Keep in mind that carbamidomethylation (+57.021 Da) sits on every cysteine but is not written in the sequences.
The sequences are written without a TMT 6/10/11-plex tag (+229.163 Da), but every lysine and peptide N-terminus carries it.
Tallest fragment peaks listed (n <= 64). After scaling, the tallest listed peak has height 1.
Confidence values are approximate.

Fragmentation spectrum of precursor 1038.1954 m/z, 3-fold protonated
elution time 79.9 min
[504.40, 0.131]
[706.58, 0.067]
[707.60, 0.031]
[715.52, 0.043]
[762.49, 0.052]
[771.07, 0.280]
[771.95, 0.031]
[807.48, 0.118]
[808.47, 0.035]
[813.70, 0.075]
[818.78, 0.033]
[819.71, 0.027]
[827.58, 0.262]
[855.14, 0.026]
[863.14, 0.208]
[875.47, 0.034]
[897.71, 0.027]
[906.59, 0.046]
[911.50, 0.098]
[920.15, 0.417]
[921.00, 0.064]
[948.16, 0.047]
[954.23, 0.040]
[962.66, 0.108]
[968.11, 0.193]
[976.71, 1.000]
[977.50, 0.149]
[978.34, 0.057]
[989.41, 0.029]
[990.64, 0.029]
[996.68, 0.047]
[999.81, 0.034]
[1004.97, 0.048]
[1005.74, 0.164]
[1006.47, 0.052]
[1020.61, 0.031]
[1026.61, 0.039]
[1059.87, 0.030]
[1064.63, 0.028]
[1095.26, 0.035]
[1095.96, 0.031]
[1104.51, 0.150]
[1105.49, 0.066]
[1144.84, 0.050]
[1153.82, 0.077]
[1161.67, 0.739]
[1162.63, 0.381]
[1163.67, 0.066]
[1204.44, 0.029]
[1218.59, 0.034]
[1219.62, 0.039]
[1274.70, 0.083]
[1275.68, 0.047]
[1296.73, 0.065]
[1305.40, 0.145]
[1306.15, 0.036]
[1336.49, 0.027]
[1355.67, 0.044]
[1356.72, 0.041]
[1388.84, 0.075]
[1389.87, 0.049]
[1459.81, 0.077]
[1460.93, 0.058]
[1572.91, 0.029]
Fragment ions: y2 at 504.40, y5 at 807.48, y6 at 906.59, y8 at 1064.63, y9 at 1161.67, y10 at 1274.70, y11 at 1388.84, y12 at 1459.81, y13 at 1572.91, y16++ at 948.16, b6 at 875.47, b8 at 1104.51, b9 at 1218.59, b10 at 1355.67, b12++ at 771.07, b13++ at 827.58, b14++ at 863.14, b15++ at 920.15, b16++ at 976.71, b20++ at 1153.82, b23++ at 1305.40, y5 iso1 at 808.47, b8 iso1 at 1105.49, y9 iso1 at 1162.63, y10 iso1 at 1275.68, b10 iso1 at 1356.72, y11 iso1 at 1389.87, y12 iso1 at 1460.93
Peptide matches:
1) LVCSGENDNHGQIANLPSAVTSDQK, near certain
Formula: C124[13C]8H216N36[15N]2O46S
Mass error: -0.5 ppm
Share of listed intensity explained: 70%
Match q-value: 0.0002
Source protein: Protein ELYS (AHCTF1, Q8WYP5)
Protein positions: 1626-1650
Organism: Homo sapiens
Order not shown by the fragments: L1-E6, N7-D8, G11-Q12, S18-A19, T21-D23, Q24-K25

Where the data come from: In terms of species, the sample is from Homo sapiens. Sample details: fraction: 2. The proteins had been digested by trypsin. Recorded with CID fragmentation (instrument: Orbitrap Fusion Lumos). Low-resolution MS/MS; allow 0.5 m/z on fragment masses.